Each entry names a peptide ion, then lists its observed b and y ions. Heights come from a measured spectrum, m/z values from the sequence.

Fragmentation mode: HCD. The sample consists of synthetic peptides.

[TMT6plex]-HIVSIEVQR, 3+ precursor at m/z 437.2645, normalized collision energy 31
• 175.119|14 <y1>
• 184.118|5 <b1^2>
• 240.660|4 <b2^2>
• 290.194|3 <b3^2>
• 303.178|4 <y2>
• 333.710|6 <b4^2>
• 367.229|100 <b1>
• 402.246|20 <y3>
• 480.313|58 <b2>
• 531.289|44 <y4>
• 579.382|12 <b3>
• 644.373|17 <y5>
• 666.414|14 <b4>
• 731.405|86 <y6>
• 779.498|1 <b5>
• 830.473|11 <y7>
• 908.540|1 <b6>

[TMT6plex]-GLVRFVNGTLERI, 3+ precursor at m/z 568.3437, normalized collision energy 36
• 132.102|14 <y1>
• 287.192|8 <b1>
• 288.203|34 <y2>
• 328.226|46 <b4^2>
• 400.276|38 <b2>
• 401.760|12 <b5^2>
• 451.295|9 <b6^2>
• 499.344|23 <b3>
• 508.316|13 <b7^2>
• 536.827|22 <b8^2>
• 587.351|70 <b9^2>
• 631.377|11 <y5>
• 643.893|62 <b10^2>
• 688.399|32 <y6>
• 708.414|94 <b11^2>
• 708.920|100 <y12^2>
• 802.442|49 <y7>
• 901.510|11 <y8>
• 1048.579|12 <y9>

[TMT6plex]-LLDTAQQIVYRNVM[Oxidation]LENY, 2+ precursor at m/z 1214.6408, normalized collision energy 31
• 182.081|1 <y1>
• 296.124|5 <y2>
• 343.254|36 <b1>
• 456.338|25 <b2>
• 538.251|2 <y4>
• 571.365|100 <b3>
• 672.413|16 <b4>
• 685.286|3 <y5>
• 743.450|19 <b5>
• 765.946|6 <b11^2>
• 822.967|9 <b12^2>
• 871.509|16 <b6>
• 872.501|20 <b13^2>
• 946.019|16 <b14^2>
• 999.567|22 <b7>
• 1002.561|13 <b15^2>
• 1054.499|8 <y8>
• 1067.082|29 <b16^2>
• 1112.651|25 <b8>
• 1124.104|23 <b17^2>
• 1211.720|24 <b9>
• 1217.562|9 <y9>
• 1316.630|9 <y10>
• 1374.783|9 <b10>
• 1429.714|4 <y11>
• 1530.884|2 <b11>
• 1557.773|4 <y12>
• 1644.927|2 <b12>
• 1685.832|3 <y13>
• 1743.995|4 <b13>
• 1756.869|2 <y14>
• 1857.916|8 <y15>
• 1972.943|2 <y16>

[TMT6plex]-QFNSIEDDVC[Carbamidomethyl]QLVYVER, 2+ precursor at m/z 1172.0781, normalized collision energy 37
• 175.119|43 <y1>
• 304.162|9 <y2>
• 358.229|100 <b1>
• 403.230|10 <y3>
• 505.297|34 <b2>
• 566.293|25 <y4>
• 619.340|36 <b3>
• 665.362|15 <y5>
• 706.372|36 <b4>
• 778.446|12 <y6>
• 819.456|28 <b5>
• 906.504|6 <y7>
• 948.499|13 <b6>
• 1063.526|17 <b7>
• 1066.535|9 <y8>
• 1165.603|49 <y9>
• 1178.553|39 <b8>
• 1277.621|15 <b9>
• 1280.630|30 <y10>
• 1395.657|11 <y11>
• 1524.700|5 <y12>

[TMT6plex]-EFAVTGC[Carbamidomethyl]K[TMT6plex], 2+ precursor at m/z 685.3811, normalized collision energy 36
• 359.213|86 <b1>
• 376.276|39 <y1>
• 506.281|43 <b2>
• 536.306|16 <y2>
• 577.318|97 <b3>
• 593.328|52 <y3>
• 694.376|100 <y4>
• 777.434|29 <b5>
• 793.444|46 <y5>
• 834.456|12 <b6>
• 864.481|38 <y6>
• 994.487|6 <b7>
• 1011.549|60 <y7>

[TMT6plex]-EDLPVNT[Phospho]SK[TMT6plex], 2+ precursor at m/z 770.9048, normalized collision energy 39
• 359.213|12 <b1>
• 376.276|19 <y1>
• 463.308|27 <y2>
• 474.240|100 <b2>
• 587.324|36 <b3>
• 684.377|10 <b4>
• 783.445|9 <b5>
• 897.488|9 <b6>
• 1067.570|2 <y7>

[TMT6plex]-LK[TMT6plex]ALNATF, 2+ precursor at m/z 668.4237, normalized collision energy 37
• 166.086|8 <y1>
• 267.134|9 <y2>
• 343.254|9 <b1>
• 442.820|27 <b4^2>
• 499.842|100 <b5^2>
• 535.360|48 <b6^2>
• 585.884|26 <b7^2>
• 700.512|10 <b2>
• 771.549|10 <b3>
• 884.633|7 <b4>
• 993.593|7 <y7>
• 998.676|13 <b5>
• 1069.713|4 <b6>

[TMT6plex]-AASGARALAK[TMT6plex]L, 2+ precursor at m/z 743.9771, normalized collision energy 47
• 301.207|100 <b1>
• 372.244|73 <b2>
• 459.276|42 <b3>
• 489.360|33 <y2>
• 516.298|42 <b4>
• 560.397|39 <y3>
• 587.335|34 <b5>
• 673.481|19 <y4>
• 678.430|7 <b10^2>
• 743.436|28 <b6>
• 814.473|6 <b7>
• 927.557|5 <b8>
• 998.594|14 <b9>
• 1028.678|4 <y8>
• 1115.710|5 <y9>
• 1186.747|8 <y10>

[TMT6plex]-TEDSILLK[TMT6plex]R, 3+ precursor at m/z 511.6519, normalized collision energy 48
• 175.119|100 <y1>
• 266.692|3 <y2^2>
• 323.234|3 <y3^2>
• 331.218|20 <b1>
• 379.776|5 <y4^2>
• 436.318|2 <y5^2>
• 460.260|23 <b2>
• 479.834|22 <y6^2>
• 532.377|4 <y2>
• 537.348|4 <y7^2>
• 575.287|98 <b3>
• 601.869|3 <y8^2>
• 645.461|4 <y3>
• 662.319|63 <b4>
• 758.545|5 <y4>
• 775.404|20 <b5>
• 888.488|8 <b6>
• 958.661|2 <y6>
• 1001.572|2 <b7>
• 1073.688|2 <y7>

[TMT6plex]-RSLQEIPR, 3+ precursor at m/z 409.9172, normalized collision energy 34
• 136.589|2 <y2^2>
• 175.119|22 <y1>
• 193.132|1 <y3^2>
• 193.639|10 <b1^2>
• 237.155|11 <b2^2>
• 272.172|40 <y2>
• 293.697|4 <b3^2>
• 357.727|13 <b4^2>
• 385.256|26 <y3>
• 422.248|100 <b5^2>
• 478.790|39 <b6^2>
• 514.298|31 <y4>
• 527.316|5 <b7^2>
• 586.387|5 <b3>
• 642.357|11 <y5>
• 755.441|4 <y6>
• 842.473|3 <y7>
• 843.489|6 <b5>
• 956.573|1 <b6>

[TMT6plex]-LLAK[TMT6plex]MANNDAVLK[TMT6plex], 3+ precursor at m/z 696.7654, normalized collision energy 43
• 343.254|90 <b1>
• 376.276|100 <y1>
• 442.820|41 <b4^2>
• 456.338|50 <b2>
• 489.360|64 <y2>
• 508.341|22 <b5^2>
• 527.375|29 <b3>
• 543.859|12 <b6^2>
• 588.428|22 <y3>
• 600.881|9 <b7^2>
• 657.902|8 <b8^2>
• 659.465|33 <y4>
• 715.416|77 <b9^2>
• 750.934|19 <b10^2>
• 774.492|8 <y5>
• 781.460|2 <y10^2>
• 800.468|5 <b11^2>
• 816.979|4 <y11^2>
• 873.521|3 <y12^2>
• 884.633|6 <b4>
• 888.535|6 <y6>
• 1002.578|5 <y7>
• 1015.674|3 <b5>
• 1073.615|6 <y8>
• 1204.656|4 <y9>
• 1429.824|3 <b9>

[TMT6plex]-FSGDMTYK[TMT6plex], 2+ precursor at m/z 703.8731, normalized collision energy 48
• 376.276|40 <y1>
• 377.239|38 <b1>
• 464.271|16 <b2>
• 521.292|8 <b3>
• 539.339|22 <y2>
• 636.319|100 <b4>
• 640.387|8 <y3>
• 767.360|11 <b5>
• 771.427|11 <y4>
• 868.407|7 <b6>
• 943.476|2 <y6>
• 1030.508|4 <y7>